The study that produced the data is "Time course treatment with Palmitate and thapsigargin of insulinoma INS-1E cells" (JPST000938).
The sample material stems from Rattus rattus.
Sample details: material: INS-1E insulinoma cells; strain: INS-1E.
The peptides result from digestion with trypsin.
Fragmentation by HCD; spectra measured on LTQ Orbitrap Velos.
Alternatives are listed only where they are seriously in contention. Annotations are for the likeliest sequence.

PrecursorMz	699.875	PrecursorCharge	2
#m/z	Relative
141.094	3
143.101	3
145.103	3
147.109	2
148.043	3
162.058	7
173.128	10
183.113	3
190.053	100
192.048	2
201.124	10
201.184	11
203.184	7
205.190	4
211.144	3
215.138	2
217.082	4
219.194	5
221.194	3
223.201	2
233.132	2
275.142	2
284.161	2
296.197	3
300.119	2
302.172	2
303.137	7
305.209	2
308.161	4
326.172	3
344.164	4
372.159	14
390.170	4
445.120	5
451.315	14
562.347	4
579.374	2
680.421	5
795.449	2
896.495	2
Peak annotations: 162.058 a1, 173.128 int. IS-CO, 183.113 int. IS-H2O, 190.053 b1, 201.124 int. IS, 215.138 int. LT, 217.082 int. TD, 275.142 a2, 284.161 int. SLT-H2O, 302.172 int. SLT, 303.137 b2, 305.209 cleaved tag, 326.172 b3-CH4SO, 372.159 b3-H2O, 390.170 b3, 451.315 y1, 562.347 y2-NH3, 579.374 y2, 680.421 y3, 795.449 y4, 896.495 y5
Likeliest peptide: [+42.0106]-M[+15.9949]ISLTDTQK[+304.2054]
Assignment confidence: 99%
Mods: acetylation on the N-terminus, oxidation on M1 and an iTRAQ 8-plex tag on K9 | Molecular formula: C52[13C]7H103N14[15N]O21S | Calculated mass: 1397.7379 Da | Matched intensity: 74% | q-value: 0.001 | Protein: Golgi transport 1B (Golt1b, B0BNB0) | Location: 1-9 | Stretches of unproven order: none